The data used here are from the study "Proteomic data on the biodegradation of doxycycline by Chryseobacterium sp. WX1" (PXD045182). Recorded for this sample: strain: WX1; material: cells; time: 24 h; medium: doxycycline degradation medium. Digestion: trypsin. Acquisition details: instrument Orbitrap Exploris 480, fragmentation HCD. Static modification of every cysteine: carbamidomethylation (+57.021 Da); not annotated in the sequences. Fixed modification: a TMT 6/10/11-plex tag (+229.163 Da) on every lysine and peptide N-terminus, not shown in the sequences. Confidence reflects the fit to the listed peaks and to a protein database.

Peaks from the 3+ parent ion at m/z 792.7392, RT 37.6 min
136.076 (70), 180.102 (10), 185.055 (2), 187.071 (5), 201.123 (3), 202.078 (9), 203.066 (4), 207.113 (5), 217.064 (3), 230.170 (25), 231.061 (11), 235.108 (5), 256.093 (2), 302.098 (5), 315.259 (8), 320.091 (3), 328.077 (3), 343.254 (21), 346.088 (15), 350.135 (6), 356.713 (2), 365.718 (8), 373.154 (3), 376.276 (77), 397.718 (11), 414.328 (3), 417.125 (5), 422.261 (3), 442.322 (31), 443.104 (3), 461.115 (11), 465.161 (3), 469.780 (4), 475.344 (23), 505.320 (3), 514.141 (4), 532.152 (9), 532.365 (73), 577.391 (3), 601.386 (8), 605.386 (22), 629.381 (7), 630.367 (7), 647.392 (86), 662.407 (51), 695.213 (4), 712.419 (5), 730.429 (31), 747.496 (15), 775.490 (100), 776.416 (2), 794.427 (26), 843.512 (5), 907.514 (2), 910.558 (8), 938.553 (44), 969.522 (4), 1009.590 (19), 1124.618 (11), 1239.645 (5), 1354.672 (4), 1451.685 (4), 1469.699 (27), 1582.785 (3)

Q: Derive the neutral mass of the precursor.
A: 2375.196 Da, calculated as (m/z − 1.00728) × 3.

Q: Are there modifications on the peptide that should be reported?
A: Yes, this peptide carries oxidation on M13 and deamidation on N14.

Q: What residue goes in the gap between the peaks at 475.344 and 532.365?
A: The peaks are 57.021 apart, matching glycine (G) with residue mass 57.021.

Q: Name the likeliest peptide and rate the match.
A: IVYGLYADDDDLM(+15.99)N(+0.98)GVK (confidence 99%)

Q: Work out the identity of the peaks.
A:
- immonium Y, 136.076
- int(AD), 187.071
- int(DD-28), 203.066
- int(YA-28), 207.113
- cleaved tag, 230.170
- int(DD), 231.061
- int(YA), 235.108
- int(ADD), 302.098
- a1, 315.259
- int(M(+15.99)N(+0.98)G), 320.091
- b1, 343.254
- int(DDD), 346.088
- int(YAD), 350.135
- y5-64^2, 365.718
- y1, 376.276
- y5^2, 397.718
- a2, 414.328
- int(ADDD), 417.125
- b2, 442.322
- int(DDDD), 461.115
- int(YADD), 465.161
- y2, 475.344
- y3, 532.365
- a3, 577.391
- b3, 605.386
- y4-18, 629.381
- y4-17, 630.367
- y4, 647.392
- b4, 662.407
- y5-64, 730.429
- a5, 747.496
- b5, 775.490
- y5, 794.427
- y6-64, 843.512
- y6, 907.514
- a6, 910.558
- b6, 938.553
- b7, 1009.590
- b8, 1124.618
- b9, 1239.645
- b10, 1354.672
- b11-18, 1451.685
- b11, 1469.699
- b12, 1582.785

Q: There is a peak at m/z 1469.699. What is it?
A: m/z 1469.699 corresponds to b11, i.e. the first 11 residues (IVYGLYADDDD), charge 1+.

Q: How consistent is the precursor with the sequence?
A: Computed m/z 792.7397, giving -0.6 ppm error.